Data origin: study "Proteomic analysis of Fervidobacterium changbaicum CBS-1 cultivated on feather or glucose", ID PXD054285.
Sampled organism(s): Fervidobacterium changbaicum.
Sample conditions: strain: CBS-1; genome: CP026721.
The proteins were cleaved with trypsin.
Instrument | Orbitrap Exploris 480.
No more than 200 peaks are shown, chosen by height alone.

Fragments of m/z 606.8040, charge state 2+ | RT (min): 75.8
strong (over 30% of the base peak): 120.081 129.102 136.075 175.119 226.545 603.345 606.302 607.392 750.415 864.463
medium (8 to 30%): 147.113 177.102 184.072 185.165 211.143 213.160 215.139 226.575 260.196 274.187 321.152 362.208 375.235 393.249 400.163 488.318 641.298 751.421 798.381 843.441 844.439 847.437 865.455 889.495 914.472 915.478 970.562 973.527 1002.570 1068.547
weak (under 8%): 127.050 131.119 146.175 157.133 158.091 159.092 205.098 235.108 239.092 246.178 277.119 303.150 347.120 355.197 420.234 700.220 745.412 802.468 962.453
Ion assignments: y1 at 175.119 | y2 at 274.187 | y3 at 375.235 | y4 at 488.318 | y5 at 603.345 | y6 at 750.415 | y7 at 864.463 | y9 at 1068.547 | y1-NH3 at 158.091 | y7-NH3 at 847.437 | b2-H2O at 127.050 | b3-H2O at 184.072 | imm. F at 120.081 | y6 isotope at 751.421
Leading candidate: GSGFNFDLTVR, probability 0.99
Chemical formula: C54H81N15O17
Cleavages seen: 8 of 10
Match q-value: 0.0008
Source protein: NADH-quinone oxidoreductase subunit NuoF (CBS1_03025, A0ABX5QR58)
Order not shown by the fragments: G1-S2, G3-F4